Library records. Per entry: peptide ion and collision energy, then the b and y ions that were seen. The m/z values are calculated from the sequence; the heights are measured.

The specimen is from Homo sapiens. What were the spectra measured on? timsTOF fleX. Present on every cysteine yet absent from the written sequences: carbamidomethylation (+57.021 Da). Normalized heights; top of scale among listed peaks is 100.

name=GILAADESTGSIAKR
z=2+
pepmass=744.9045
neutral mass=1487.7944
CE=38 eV
631.389 <100> (y6)
819.468 <65> (y8)
948.511 <71> (y9)
1063.538 <80> (y10)
1134.575 <59> (y11)

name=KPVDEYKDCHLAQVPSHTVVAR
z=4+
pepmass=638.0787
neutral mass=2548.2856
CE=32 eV
636.788 <78> (b10²⁺)
693.330 <48> (b11²⁺)
860.451 <62> (b7)
866.484 <100> (y8)
890.938 <72> (b15²⁺)
934.454 <86> (b16²⁺)
965.553 <53> (y9)
975.478 <16> (b8)
1093.611 <16> (y10)
1113.042 <78> (y19²⁺)
1164.648 <73> (y11)

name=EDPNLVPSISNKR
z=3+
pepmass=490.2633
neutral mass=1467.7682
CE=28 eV
342.130 <11> (b3)
456.173 <100> (b4)
668.325 <56> (b6)
670.370 <37> (y12²⁺)
900.526 <56> (y8)
1013.610 <25> (y9)
1127.653 <10> (y10)

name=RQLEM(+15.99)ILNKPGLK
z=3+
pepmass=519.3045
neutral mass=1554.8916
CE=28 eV
787.413 <100> (b6)
882.577 <66> (y8)
900.497 <46> (b7)
1014.540 <44> (b8)
1029.613 <70> (y9)